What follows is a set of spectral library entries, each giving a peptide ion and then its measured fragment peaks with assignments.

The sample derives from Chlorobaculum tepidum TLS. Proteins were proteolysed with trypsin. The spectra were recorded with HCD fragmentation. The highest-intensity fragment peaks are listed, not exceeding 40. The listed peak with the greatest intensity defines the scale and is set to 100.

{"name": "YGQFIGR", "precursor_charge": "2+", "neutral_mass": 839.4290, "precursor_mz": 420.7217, "mzs": [183.149, 186.087, 193.097, 210.087, 215.113, 221.092, 222.124, 227.102, 231.113, 232.140, 233.164, 234.190, 238.118, 240.134, 244.165, 245.125, 249.159, 258.145, 301.674, 316.130, 322.188, 328.197, 333.156, 338.183, 345.224, 357.224, 402.210, 412.207, 475.266, 488.283, 492.292, 561.500, 564.279, 583.514, 601.366, 603.324, 620.352, 642.332, 660.346, 677.372], "intensities": [7, 12, 13, 7, 14, 16, 9, 8, 14, 43, 13, 7, 12, 15, 12, 7, 16, 8, 22, 8, 7, 6, 12, 11, 30, 10, 15, 15, 6, 13, 72, 8, 20, 9, 7, 12, 28, 7, 22, 100], "assignment": ["", "GQ internal", "a2", "", "y2-17", "b2", "", "", "", "y2", "", "", "", "", "", "", "", "", "", "", "", "y3-17", "GQF internal", "", "y3", "", "", "precursor-17^2", "y4-17", "", "y4", "", "", "", "", "y5-17", "y5", "", "y6-17", "y6"]}
Chance of being right: 99%

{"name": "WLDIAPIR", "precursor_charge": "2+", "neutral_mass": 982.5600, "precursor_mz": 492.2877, "mzs": [180.324, 183.149, 187.086, 196.046, 196.143, 200.143, 201.123, 207.061, 211.144, 212.897, 216.098, 227.154, 229.118, 241.909, 247.108, 255.149, 272.176, 282.182, 283.144, 283.385, 300.172, 312.520, 335.170, 352.166, 360.734, 368.230, 379.208, 380.161, 385.256, 398.171, 406.518, 415.198, 456.293, 460.568, 569.378, 670.411, 684.404, 797.488, 852.495], "intensities": [2, 5, 7, 2, 2, 13, 7, 2, 5, 2, 4, 9, 4, 3, 4, 33, 42, 3, 9, 3, 5, 3, 4, 4, 2, 16, 4, 8, 14, 9, 2, 4, 22, 2, 46, 3, 100, 41, 4], "assignment": ["", "PI-28 internal", "", "", "", "", "LD-28 internal", "", "PI internal", "", "", "", "LD internal", "", "", "", "a2", "IAP internal", "", "", "b2", "", "", "", "", "y3-17", "", "", "y3", "", "", "b3", "y4", "", "y5", "", "y6", "y7", ""]}
Chance of being right: 99%

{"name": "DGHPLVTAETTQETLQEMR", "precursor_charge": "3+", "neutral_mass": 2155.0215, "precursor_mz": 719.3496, "mzs": [183.149, 187.144, 188.037, 205.063, 211.144, 226.118, 230.113, 237.123, 244.165, 288.101, 304.095, 306.111, 306.158, 310.114, 331.197, 538.284, 563.260, 586.310, 586.811, 619.319, 646.349, 675.322, 676.343, 705.391, 776.430, 777.390, 791.402, 887.459, 904.485, 906.434, 920.447, 978.506, 1017.462, 1019.513, 1034.490, 1075.559, 1132.597, 1135.537, 1172.615, 1233.642], "intensities": [11, 13, 15, 29, 13, 16, 11, 17, 33, 18, 12, 27, 21, 23, 39, 12, 24, 22, 100, 18, 13, 14, 31, 21, 29, 49, 14, 12, 18, 44, 28, 16, 16, 62, 29, 33, 24, 12, 19, 31], "assignment": ["", "", "", "", "", "", "", "", "", "", "", "", "y2", "b3", "", "", "y4", "", "", "b6", "", "", "y5", "", "", "y6", "b8", "", "", "y7", "b9", "", "y8-17", "", "y8", "", "", "y9", "", ""]}
Chance of being right: 99%

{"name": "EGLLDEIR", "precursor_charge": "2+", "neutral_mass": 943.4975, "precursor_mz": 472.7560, "mzs": [185.128, 187.071, 187.144, 197.128, 199.180, 201.123, 213.087, 215.139, 229.118, 245.077, 251.150, 254.150, 259.140, 271.176, 273.135, 282.145, 288.203, 300.156, 301.129, 303.214, 358.161, 367.235, 373.209, 395.230, 399.235, 417.246, 455.260, 489.279, 502.252, 502.753, 514.262, 515.247, 532.273, 604.304, 645.356, 703.373, 758.440, 815.461, 866.435, 867.438], "intensities": [9, 18, 5, 3, 9, 3, 3, 4, 5, 6, 5, 9, 3, 10, 3, 4, 43, 6, 4, 7, 4, 4, 6, 3, 7, 36, 3, 7, 3, 10, 5, 4, 100, 4, 71, 8, 12, 12, 9, 14], "assignment": ["", "b2", "", "", "", "LD-28 internal", "", "", "LD internal", "DE internal", "", "", "", "y2-17", "", "b3-18", "y2", "b3", "", "", "LDE internal", "", "", "b4-18", "y3-18", "y3", "", "", "", "", "y4-18", "y4-17", "y4", "", "y5", "", "y6", "y7", "", ""]}
Chance of being right: 99%

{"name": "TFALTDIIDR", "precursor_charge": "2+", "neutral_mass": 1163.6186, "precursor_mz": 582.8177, "mzs": [183.113, 185.128, 186.124, 197.129, 200.139, 201.123, 211.108, 215.139, 218.150, 219.113, 221.128, 228.134, 249.123, 254.187, 302.149, 320.161, 330.166, 331.233, 368.192, 380.194, 385.220, 386.205, 403.231, 477.268, 514.287, 516.314, 552.167, 566.295, 631.341, 732.388, 759.424, 827.462, 845.472, 851.189, 856.479, 898.501, 899.500, 916.509, 916.614, 1063.584], "intensities": [4, 4, 3, 2, 3, 3, 3, 3, 4, 4, 100, 9, 46, 3, 3, 24, 3, 3, 2, 2, 20, 2, 7, 3, 3, 22, 7, 3, 15, 43, 3, 4, 31, 3, 4, 3, 3, 63, 3, 2], "assignment": ["", "AL internal", "", "LT-18 internal", "", "", "", "LT internal", "", "FA internal", "a2", "", "b2", "", "b3-18", "b3", "LTD internal", "", "", "", "y3-18", "y3-17", "y3", "", "", "y4", "", "", "y5", "y6", "", "y7-18", "y7", "", "", "y8-18", "", "y8", "", "y9"]}
Chance of being right: 99%